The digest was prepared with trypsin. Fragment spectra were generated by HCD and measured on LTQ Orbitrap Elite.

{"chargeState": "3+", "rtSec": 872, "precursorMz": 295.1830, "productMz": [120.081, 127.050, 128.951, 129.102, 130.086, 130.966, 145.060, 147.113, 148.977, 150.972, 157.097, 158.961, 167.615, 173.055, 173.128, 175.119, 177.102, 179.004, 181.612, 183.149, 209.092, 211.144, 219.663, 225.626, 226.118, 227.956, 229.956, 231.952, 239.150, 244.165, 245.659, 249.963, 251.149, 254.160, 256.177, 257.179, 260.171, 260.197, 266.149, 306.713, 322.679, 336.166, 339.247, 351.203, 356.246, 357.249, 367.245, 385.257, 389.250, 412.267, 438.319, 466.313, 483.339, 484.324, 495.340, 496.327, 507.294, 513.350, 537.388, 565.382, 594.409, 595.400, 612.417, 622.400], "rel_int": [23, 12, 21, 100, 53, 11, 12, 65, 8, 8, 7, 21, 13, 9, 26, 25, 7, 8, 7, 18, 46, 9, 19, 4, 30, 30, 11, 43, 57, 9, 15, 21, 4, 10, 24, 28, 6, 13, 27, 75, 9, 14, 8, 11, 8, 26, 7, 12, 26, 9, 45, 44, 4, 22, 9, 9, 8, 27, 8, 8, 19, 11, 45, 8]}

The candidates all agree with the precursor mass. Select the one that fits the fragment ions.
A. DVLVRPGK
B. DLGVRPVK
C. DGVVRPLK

Answer: C, DGVVRPLK.

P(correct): 99%
Annotation: y1-H2O (129.102) | y1-NH3 (130.086) | a2 (145.060) | y1 (147.113) | b2 (173.055) | y4^2+ (257.179) | y2 (260.197) | y5^2+ (306.713) | y6^2+ (356.246) | y3 (357.249) | RPL internal (367.245) | GVVR internal (412.267) | VRPL internal (466.313) | y4-H2O (495.340) | y4-NH3 (496.327) | y4 (513.350) | y5 (612.417)